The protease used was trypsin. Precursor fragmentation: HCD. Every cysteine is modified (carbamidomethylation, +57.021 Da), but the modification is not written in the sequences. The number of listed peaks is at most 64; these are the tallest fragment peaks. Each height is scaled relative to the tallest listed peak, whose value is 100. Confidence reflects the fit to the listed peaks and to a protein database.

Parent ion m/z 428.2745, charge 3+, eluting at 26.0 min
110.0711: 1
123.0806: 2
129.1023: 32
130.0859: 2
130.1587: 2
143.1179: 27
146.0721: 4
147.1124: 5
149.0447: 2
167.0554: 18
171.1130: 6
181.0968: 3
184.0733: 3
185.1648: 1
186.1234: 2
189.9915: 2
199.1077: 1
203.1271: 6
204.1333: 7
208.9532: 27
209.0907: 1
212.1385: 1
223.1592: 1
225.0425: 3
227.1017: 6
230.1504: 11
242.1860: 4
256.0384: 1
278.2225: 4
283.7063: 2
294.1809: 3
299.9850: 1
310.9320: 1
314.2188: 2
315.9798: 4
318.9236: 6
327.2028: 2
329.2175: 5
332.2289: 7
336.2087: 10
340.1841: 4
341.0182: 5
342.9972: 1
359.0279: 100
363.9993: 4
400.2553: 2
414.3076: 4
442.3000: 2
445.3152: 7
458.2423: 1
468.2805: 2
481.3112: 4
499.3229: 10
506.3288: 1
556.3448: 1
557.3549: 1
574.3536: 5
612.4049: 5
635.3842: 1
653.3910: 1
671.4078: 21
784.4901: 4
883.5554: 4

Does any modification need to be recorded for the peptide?
No, none.

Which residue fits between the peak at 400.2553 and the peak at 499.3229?
Gap: 99.0676 | Match: valine (V) | Residue mass: 99.0684

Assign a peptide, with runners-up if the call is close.
AVTKVIPELKGK
Assignment confidence: 99%

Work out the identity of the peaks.
147.1124 -> y1 +K, 204.1333 -> y2 +G, 332.2289 -> y3 +K, 445.3152 -> y4 +L, 223.1592 -> y4++, 574.3536 -> y5 +E, 671.4078 -> y6 +P, 336.2087 -> y6++, 784.4901 -> y7 +I, 883.5554 -> y8 +V, 506.3288 -> y9++ +K, 171.1130 -> b2 +AV, 400.2553 -> b4 +TK, 499.3229 -> b5 +V, 612.4049 -> b6 +I, 129.1023 -> y1-H2O, 130.0859 -> y1-NH3, 186.1234 -> y2-H2O, 314.2188 -> y3-H2O, 556.3448 -> y5-H2O, 653.3910 -> y6-H2O, 327.2028 -> y6-H2O++, 481.3112 -> b5-H2O, 143.1179 -> a2, 329.2175 -> int(VTK), 340.1841 -> int(IPE), 442.3000 -> int(TKVI), 468.2805 -> int(PELK)

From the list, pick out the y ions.
y1, y2, y3, y4, y5, y6, y7, y8 and y9.

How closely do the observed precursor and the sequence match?
Theoretical m/z = 428.2746, thus error = -0.3 ppm.

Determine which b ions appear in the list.
b2, b4, b5 and b6.